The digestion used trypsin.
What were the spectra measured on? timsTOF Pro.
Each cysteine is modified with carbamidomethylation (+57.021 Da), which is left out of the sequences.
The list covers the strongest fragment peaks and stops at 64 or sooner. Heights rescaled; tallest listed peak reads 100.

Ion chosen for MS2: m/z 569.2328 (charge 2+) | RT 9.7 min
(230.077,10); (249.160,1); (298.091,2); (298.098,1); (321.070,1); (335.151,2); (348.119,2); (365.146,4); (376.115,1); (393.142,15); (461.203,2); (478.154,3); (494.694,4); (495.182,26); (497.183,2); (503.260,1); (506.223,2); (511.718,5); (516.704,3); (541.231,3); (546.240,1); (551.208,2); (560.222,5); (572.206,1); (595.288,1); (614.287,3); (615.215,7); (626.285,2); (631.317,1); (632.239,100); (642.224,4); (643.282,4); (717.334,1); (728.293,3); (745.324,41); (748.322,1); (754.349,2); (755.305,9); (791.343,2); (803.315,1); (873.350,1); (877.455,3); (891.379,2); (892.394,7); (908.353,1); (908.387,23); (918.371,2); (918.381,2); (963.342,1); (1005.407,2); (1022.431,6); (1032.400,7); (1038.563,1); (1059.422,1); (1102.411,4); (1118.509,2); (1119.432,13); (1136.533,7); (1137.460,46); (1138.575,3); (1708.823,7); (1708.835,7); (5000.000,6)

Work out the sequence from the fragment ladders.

The precursor m/z of 569.2328 at charge 2+ translates to a neutral mass of 1136.451 Da.

y series, C-terminal residue first, counted from water plus a proton (19.018):
y2 335.151: +316.133 = a gap, perhaps C(+57.02) + R
y3 495.182: +160.031 = C(+57.02)
y4 632.239: +137.057 = H
y5 745.324: +113.085 = L/I
y6 908.387: +163.063 = Y
y7 1022.431: +114.044 = N
How far from the last y ion to MH+? 115.03 = D

b series, N-terminal end first, starting from the mass of a proton (1.007):
b2 230.077: +229.070 = a gap, perhaps D + N
b3 393.142: +163.065 = Y
b4 506.223: +113.081 = L/I
b5 643.282: +137.059 = H
b6 803.315: +160.033 = C(+57.02)
b7 963.342: +160.027 = C(+57.02)
Final b -> MH+ less water: 156.11 = R

The peptide matched here is DNYIHCCR; its mass is calculated as 1136.449 Da. The mass differences alone cannot distinguish L from I.

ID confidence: 99%
Assignments: 335.151 y2, 495.182 y3, 632.239 y4, 745.324 y5, 908.387 y6, 1022.431 y7, 511.718 y7++, 230.077 b2, 393.142 b3, 506.223 b4, 643.282 b5, 803.315 b6, 963.342 b7, 478.154 y3-NH3, 615.215 y4-NH3, 728.293 y5-NH3, 1005.407 y7-NH3, 376.115 b3-NH3, 365.146 a3, 560.222 prec-H2O++, 1137.460 prec, 298.098 int(HC), 321.070 int(CC)